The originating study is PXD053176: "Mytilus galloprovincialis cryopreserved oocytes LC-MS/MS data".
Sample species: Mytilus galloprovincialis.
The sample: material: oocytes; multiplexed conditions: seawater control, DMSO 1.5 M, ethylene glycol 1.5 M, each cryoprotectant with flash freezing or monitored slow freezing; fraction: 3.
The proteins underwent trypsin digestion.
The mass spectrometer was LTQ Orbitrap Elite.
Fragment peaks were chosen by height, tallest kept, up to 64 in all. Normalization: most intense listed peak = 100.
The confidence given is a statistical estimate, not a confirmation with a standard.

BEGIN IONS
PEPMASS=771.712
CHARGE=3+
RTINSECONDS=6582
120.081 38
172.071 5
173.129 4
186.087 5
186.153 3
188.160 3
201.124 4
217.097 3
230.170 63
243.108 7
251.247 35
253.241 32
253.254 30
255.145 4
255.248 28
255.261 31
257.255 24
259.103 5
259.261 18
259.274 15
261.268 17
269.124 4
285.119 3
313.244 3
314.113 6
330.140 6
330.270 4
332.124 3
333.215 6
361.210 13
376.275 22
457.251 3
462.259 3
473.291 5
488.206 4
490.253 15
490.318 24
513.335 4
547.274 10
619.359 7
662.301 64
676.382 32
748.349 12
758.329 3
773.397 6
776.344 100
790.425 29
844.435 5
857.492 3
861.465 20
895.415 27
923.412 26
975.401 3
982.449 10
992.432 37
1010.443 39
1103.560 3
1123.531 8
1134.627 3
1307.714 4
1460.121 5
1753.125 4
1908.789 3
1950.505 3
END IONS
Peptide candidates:
- [TMT6plex]-MEGDNFSLSGNAANGENK[TMT6plex] (99%)
Chemical formula: C90[13C]8H155N25[15N]2O35S
Theoretical neutral mass: 2312.1109 Da
Bonds covered: 15 of 17
Peak annotations:
776.344	b5
662.301	b4
230.170	intact tag
1010.443	b7
120.081	Imm-F
992.432	b7-H2O
676.382	y4
790.425	y5
895.415	a6
923.412	b6
490.318	y2
376.275	y1
861.465	y6
490.253	b2
361.210	b1
748.349	a5
982.449	a7
547.274	b3
1123.531	b8
243.108	internal GNA
619.359	y3
773.397	y5-NH3
333.215	a1
330.140	internal SGNA
172.071	internal GN
259.103	internal SGN
186.087	internal NA
844.435	y6-NH3
473.291	y2-NH3
173.129	internal SL-CO
201.124	internal SL
462.259	a2
758.329	b5-H2O
1103.560	y9